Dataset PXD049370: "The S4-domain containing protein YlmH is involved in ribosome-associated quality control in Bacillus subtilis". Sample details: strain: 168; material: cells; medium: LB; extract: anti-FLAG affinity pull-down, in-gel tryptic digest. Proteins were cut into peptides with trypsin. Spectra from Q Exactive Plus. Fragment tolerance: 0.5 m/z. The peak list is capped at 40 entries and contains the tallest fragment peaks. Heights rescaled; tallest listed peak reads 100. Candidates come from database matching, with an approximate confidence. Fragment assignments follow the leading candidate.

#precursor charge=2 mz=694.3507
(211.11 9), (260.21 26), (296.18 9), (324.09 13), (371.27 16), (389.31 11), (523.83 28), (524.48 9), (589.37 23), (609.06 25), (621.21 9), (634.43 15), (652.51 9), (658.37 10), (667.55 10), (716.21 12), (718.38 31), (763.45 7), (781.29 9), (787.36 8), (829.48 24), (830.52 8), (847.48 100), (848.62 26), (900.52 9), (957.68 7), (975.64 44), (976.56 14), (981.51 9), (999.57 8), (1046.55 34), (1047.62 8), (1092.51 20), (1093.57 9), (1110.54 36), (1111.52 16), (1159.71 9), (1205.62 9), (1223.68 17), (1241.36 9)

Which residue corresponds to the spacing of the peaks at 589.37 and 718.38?
Difference 129.01, in line with glutamate (E) (residue mass 129.04).

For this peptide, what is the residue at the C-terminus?
K = lysine.

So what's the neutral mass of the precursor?
The calculation (m/z − 1.00728) × 2 returns 1386.687 Da.

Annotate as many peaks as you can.
260.21,y2
389.31,y3
589.37,y5
718.38,y6
847.48,y7
975.64,y8
1046.55,y9
523.83,y9²⁺
1159.71,y10
609.06,y11²⁺
999.57,b9
371.27,y3-H2O
829.48,y7-H2O
957.68,y8-H2O
211.11,b2-H2O
981.51,b9-H2O
1110.54,b10-H2O
1223.68,b11-H2O
830.52,y7-H2O isotope
848.62,y7 isotope
976.56,y8 isotope
1047.62,y9 isotope

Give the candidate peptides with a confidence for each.
[Acetyl]-EGIAKEEAEELK
P(correct): 85%
Other candidates: none found